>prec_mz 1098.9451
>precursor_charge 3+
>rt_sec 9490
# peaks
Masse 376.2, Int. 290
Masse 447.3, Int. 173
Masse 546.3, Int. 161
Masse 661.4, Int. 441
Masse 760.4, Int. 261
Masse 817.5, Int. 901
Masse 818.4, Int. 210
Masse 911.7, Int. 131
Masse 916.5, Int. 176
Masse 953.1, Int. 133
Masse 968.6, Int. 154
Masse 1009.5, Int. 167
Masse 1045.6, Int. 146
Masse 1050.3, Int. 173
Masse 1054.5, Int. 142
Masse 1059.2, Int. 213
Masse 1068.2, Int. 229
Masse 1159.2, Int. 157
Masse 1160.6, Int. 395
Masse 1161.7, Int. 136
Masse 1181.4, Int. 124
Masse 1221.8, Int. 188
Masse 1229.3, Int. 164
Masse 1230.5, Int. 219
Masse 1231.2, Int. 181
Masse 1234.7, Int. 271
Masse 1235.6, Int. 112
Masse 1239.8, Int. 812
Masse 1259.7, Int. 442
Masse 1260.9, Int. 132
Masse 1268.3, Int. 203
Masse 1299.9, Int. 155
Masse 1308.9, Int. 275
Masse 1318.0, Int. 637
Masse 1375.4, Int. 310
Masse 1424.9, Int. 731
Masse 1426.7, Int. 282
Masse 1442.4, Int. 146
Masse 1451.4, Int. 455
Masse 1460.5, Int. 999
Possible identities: {"K(tmt)LDSLTTSFGFPVGAATLVDEVGVDVAK(tmt)": "85%", "none of these": "15%"}
Formula: C144[13C]8H246N32[15N]2O46
Monoisotopic mass: 3293.8165 Da
Error: -0.9 ppm
Share of listed intensity explained: 78%
Backbone bonds with an ion: 12 of 27
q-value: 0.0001
Protein match: Trifunctional enzyme subunit alpha, mitochondrial (HADHA, P40939)
Position in protein: 570-597
Taxon: Homo sapiens
Stretches of unproven order: K1-F11, P12-A16, T17-L18
Labelled peaks:
ion	m/z
b27++	1460.5
y6	817.5
b22++	1239.8
b26++	1424.9
b24++	1318.0
b27-H2O++	1451.4
y10	1259.7
y4	661.4
y9	1160.6
b25++	1375.4
y1	376.2
b11	1426.7
y5	760.4
b19++	1068.2
b19-H2O++	1059.2
y6 isotope	818.4
b23++	1268.3
y7	916.5
y2	447.3
b18-H2O++	1009.5
y3	546.3
y8	1045.6
y9 isotope	1161.7
b17-H2O++	953.1
b16++	911.7

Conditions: Taxonomy: Homo sapiens. Experimental condition: strain: SH-SY5Y; material: cell lysate; extract: streptavidin enrichment of probe-labelled proteins. Digested with trypsin. Data were collected with CID fragmentation on Orbitrap Fusion Lumos. Fragment masses are of low resolution, good to about 0.5 m/z.